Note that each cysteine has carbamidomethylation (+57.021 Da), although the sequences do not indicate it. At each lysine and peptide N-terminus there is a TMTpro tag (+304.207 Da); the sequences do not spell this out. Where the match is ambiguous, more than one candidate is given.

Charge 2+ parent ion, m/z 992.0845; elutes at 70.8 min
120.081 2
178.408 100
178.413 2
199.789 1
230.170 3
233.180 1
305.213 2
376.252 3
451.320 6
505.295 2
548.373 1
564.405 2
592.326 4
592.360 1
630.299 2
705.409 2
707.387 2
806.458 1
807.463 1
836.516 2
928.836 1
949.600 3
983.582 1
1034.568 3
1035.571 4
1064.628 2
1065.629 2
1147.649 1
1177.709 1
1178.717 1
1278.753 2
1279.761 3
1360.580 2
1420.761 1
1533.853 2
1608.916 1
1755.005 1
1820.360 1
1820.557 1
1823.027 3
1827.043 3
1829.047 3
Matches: {"AESITLDLGSQIK": "99%"}
Calculated monoisotopic mass: 1982.1545 Da
Explained intensity: 25%
Cleavages seen: 10 of 12
Protein: Tumor necrosis factor alpha-induced protein 2 (TNFAIP2, Q03169)
Location: 375-387
Neutral mass: 1982.154 Da
Stretches of unproven order: G9-Q11
Assignments:
- 451.320: y_1
- 592.326: b_3
- 1035.571: b_7 isotope
- 1034.568: b_7
- 376.252: b_1
- 949.600: y_6
- 1279.761: y_9 isotope
- 705.409: b_4
- 836.516: y_5
- 1065.629: y_7 isotope
- 505.295: b_2
- 1064.628: y_7
- 1278.753: y_9
- 564.405: y_2
- 305.213: cleaved tag
- 1178.717: y_8 isotope
- 807.463: b_5 isotope
- 806.458: b_5
- 1177.709: y_8
- 1147.649: b_8

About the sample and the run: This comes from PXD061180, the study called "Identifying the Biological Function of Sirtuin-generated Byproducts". Species sampled: Homo sapiens. The study asks whether O-acetyl-ADP-ribose, a byproduct of sirtuin deacetylation, and related metabolites bind proteins. HCT116 cell lysates were treated with water or each metabolite, heated over a temperature gradient, and the soluble proteome was quantified in one TMTpro multiplex using a proteome integral solubility (PISA) assay. The runs are basic reversed-phase fractions of that single multiplex. Recorded for this sample: strain: HCT116; material: cell lysate; extract: soluble fraction after 48-58 °C heat gradient; multiplexed treatments: water control, O-acetyl-ADP-ribose, ADP-ribose, nicotinamide, NAD, AMP (1 mM each). Peptides were generated by digestion with trypsin. Spectra were recorded on Orbitrap Fusion Lumos using HCD fragmentation.